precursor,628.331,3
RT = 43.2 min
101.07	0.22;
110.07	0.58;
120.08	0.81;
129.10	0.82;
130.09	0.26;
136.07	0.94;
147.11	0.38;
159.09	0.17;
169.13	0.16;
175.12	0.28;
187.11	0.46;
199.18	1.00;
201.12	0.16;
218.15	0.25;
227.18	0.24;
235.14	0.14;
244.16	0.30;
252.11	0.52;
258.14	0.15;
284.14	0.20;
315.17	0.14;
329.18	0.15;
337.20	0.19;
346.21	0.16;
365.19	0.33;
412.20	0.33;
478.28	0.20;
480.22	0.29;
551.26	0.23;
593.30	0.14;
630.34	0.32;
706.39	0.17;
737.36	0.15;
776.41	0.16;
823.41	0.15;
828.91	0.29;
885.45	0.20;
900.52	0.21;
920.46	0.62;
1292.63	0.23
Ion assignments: immonium Q = 101.07 | immonium H = 110.07 | immonium F = 120.08 | y1-H2O = 129.10 | y1-NH3 = 130.09 | y1 = 147.11 | immonium W = 159.09 | a2 = 199.18 | y2-NH3 = 201.12 | y2 = 218.15 | b2 = 227.18 | internal-GGH = 252.11 | internal-AK[+58.0055] = 258.14 | internal-PW = 284.14 | y5²⁺ = 315.17 | y3-NH3 = 329.18 | y3 = 346.21 | internal-LGGH = 365.19 | internal-PWQ = 412.20 | b5 = 478.28 | b7 = 706.39 | y6 = 776.41 | y15²⁺ = 828.91 | y16²⁺ = 885.45 | y8 = 920.46 | y11 = 1292.63
Possible identities: {"ILGGHLDAK[+58.0055]GSFPWQAK": "moderate"}

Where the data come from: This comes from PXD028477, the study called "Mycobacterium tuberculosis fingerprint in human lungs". The study's record names Homo sapiens and Mycobacterium tuberculosis H37Rv. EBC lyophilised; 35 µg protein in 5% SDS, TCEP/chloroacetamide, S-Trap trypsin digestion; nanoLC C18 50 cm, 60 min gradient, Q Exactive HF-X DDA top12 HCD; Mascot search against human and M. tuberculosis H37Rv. Sample conditions: material: exhaled breath condensate; extract: total protein, trypsin digest. Proteins were cut into peptides with trypsin. Run on Q Exactive HF-X.